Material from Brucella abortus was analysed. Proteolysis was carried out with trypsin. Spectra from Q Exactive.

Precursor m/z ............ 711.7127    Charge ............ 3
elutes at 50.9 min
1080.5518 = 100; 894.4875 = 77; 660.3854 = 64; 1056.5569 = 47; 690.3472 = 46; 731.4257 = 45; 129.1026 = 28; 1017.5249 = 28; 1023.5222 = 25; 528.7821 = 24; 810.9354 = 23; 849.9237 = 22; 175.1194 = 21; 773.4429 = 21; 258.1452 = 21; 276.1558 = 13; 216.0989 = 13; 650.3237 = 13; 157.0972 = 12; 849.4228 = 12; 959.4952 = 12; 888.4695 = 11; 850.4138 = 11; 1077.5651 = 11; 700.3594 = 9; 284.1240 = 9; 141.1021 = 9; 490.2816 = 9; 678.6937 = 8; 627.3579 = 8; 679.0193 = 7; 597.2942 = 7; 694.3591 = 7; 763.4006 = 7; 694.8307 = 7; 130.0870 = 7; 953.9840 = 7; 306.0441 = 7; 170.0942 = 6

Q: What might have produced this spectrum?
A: VGADGIHIEGKPADLAEAIEK
Chance of being right: 0.99

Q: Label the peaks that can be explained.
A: 129.1026 [a2]; 130.0870 [y1-NH3]; 157.0972 [b2]; 258.1452 [y2-H2O]; 276.1558 [y2]; 284.1240 [internal-PAD]; 528.7821 [y10^2]; 650.3237 [b7]; 763.4006 [b8]; 773.4429 [y7]; 810.9354 [y15^2]; 888.4695 [y8]; 959.4952 [y9]; 1017.5249 [y20^2]; 1056.5569 [y10]; 1077.5651 [b11]